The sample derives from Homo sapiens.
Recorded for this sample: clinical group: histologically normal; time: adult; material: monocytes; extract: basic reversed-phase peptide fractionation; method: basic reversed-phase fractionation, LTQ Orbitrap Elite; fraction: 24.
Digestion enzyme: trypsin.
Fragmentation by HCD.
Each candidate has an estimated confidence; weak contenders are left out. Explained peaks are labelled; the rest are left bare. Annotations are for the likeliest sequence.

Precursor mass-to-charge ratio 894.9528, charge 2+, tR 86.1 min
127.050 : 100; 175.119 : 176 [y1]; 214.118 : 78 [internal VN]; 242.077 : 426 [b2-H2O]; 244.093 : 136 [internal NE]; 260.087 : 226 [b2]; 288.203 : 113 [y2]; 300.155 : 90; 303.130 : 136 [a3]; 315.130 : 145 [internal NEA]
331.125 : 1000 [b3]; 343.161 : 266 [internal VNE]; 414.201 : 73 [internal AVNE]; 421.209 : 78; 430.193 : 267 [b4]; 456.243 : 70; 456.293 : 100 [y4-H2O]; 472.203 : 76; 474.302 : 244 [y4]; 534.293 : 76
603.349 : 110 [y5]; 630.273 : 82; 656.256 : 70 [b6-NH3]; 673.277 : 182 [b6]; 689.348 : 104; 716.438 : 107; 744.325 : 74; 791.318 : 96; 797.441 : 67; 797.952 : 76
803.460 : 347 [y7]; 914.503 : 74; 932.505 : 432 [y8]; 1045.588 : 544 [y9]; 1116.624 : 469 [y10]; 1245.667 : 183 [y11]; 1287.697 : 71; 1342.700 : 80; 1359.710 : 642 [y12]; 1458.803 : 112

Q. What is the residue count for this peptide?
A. Number of residues: 16.

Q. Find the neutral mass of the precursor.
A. Multiplying (m/z − 1.00728) by 2 gives a neutral mass of 1787.891 Da.

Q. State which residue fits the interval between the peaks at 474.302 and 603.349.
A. Between the peaks lies a gap of 129.047, matching glutamate (E), for which the residue mass is 129.043.

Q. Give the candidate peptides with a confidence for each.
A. [Carbamyl]-TDAVNEALESLESVLR [very high, 99%]